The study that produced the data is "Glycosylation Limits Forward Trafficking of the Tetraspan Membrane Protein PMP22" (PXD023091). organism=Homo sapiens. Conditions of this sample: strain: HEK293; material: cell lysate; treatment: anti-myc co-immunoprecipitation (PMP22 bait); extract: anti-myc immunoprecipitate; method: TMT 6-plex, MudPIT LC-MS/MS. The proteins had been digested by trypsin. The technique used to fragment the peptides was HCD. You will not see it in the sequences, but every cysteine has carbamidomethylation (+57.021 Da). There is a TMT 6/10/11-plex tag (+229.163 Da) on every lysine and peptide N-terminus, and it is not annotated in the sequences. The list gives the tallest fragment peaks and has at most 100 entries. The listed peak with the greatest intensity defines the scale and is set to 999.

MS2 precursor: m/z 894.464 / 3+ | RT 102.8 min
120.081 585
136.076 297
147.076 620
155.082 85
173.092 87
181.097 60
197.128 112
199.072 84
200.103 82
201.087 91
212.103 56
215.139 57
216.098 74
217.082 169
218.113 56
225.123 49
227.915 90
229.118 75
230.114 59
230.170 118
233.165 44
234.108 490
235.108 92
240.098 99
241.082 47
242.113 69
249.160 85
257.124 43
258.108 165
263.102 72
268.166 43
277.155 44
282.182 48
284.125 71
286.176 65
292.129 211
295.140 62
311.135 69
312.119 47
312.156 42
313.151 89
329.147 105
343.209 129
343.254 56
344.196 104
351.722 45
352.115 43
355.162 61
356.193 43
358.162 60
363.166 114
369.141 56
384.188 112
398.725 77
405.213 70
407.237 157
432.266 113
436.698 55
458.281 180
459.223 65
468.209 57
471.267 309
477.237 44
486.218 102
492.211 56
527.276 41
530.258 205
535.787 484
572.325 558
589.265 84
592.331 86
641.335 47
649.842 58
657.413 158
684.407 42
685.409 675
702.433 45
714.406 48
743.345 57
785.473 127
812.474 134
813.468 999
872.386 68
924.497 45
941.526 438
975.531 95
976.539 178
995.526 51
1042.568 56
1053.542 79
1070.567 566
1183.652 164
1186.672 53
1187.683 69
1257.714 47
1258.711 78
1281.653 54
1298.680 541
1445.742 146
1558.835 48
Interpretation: LDNLQQEIDFLTALYQAELSQ
Assignment confidence: very high, 99%
Calculated mass: 2680.3799 Da; Explained intensity: 69%; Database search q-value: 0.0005; From protein: Keratin, type II cytoskeletal 1 (KRT1, P04264); Position in protein: 305-325; Specificity: one end was not made by the enzyme
Labelled peaks:
813.468  b5
685.409  b4
147.076  y1
120.081  imm. F
1070.567  b7
572.325  b3
1298.680  b9
234.108  y2
941.526  b6
136.076  imm. Y
292.129  internal-YQ
458.281  b2
217.082  y2-NH3
258.108  internal-QE
1183.652  b8
657.413  a4
1445.742  b10
785.473  a5
230.170  whole tag
363.166  internal-YQA
197.128  internal-LT-H2O
329.147  internal-QAE
486.218  internal-QEID
240.098  internal-QE-H2O
235.108  internal-DF-CO
201.087  internal-AE
173.092  internal-TA
155.082  internal-TA-H2O
249.160  internal-LY-CO
200.103  internal-QA
1053.542  b7-NH3
229.118  internal-ID
216.098  y2-H2O
263.102  internal-DF
405.213  internal-LYQ
311.135  internal-QAE-H2O
286.176  internal-LTA
358.162  internal-EID
230.114  internal-QE-CO
215.139  internal-LT
343.254  b1
492.211  internal-YQAE
1042.568  a7
1281.653  b9-NH3
1558.835  b11
924.497  b6-NH3
477.237  internal-DFLT
277.155  internal-LY
257.124  internal-QQ
356.193  internal-NLQ
268.166  internal-LTA-H2O